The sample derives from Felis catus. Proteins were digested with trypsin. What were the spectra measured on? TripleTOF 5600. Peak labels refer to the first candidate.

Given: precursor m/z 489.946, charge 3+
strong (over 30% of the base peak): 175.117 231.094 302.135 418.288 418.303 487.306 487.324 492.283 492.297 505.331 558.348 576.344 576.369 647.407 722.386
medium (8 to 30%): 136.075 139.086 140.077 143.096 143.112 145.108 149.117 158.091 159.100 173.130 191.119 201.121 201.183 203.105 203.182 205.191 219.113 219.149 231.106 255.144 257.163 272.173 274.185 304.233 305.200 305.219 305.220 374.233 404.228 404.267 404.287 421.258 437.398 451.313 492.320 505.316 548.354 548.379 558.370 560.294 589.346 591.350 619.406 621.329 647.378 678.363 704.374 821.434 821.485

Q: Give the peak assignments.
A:
  158.091 y1-NH3
  175.117 y1
  191.119 internal-AF-CO
  219.113 internal-AF
  257.163 y2-NH3
  274.185 y2
  302.135 internal-TEA
  404.228 y3-NH3
  418.303 b1
  421.258 y3
  487.324 b2-H2O
  492.297 y4
  505.331 b2
  548.379 a3
  558.348 b3-H2O
  576.369 b3
  621.329 y5
  647.407 b4
  704.374 y6-H2O
  722.386 y6

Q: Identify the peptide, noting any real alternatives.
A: [iTRAQ8plex]-LSAAVTEAFVR
Certainty: firm

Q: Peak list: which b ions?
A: b1, b2, b3 and b4.